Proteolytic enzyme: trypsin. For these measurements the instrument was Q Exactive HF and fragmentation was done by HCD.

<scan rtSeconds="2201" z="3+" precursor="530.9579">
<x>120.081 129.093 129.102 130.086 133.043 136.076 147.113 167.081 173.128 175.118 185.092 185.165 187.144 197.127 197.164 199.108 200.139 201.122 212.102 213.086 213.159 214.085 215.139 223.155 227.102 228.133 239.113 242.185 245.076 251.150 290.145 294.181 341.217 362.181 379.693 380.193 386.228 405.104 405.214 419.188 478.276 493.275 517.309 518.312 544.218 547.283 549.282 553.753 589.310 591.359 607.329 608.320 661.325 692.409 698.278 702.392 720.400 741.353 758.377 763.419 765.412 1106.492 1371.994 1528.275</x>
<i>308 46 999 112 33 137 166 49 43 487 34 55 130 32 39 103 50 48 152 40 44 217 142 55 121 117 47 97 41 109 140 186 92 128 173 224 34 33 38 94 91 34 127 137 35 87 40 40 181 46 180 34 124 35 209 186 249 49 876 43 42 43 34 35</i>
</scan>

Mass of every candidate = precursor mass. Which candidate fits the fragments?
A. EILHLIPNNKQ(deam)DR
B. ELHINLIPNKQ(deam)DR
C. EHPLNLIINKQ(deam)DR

(B)
Looking at matched b and y ions, we get 6 for A, 10 for B and 5 for C.

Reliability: almost certain
Annotation: {"175.118": "y1", "200.139": "internal IN-CO", "212.102": "internal PN", "215.139": "a2", "223.155": "internal LH-CO", "228.133": "internal IN", "245.076": "internal Q(deam)D", "251.150": "internal LH", "290.145": "y2", "341.217": "internal INL", "362.181": "b3-H2O", "379.693": "y6^2", "380.193": "b3", "419.188": "y3", "478.276": "internal LHIN", "493.275": "b4", "547.283": "y4", "589.310": "b5-H2O", "661.325": "y5", "692.409": "a6", "702.392": "b6-H2O", "720.400": "b6", "741.353": "y6-NH3", "758.377": "y6"}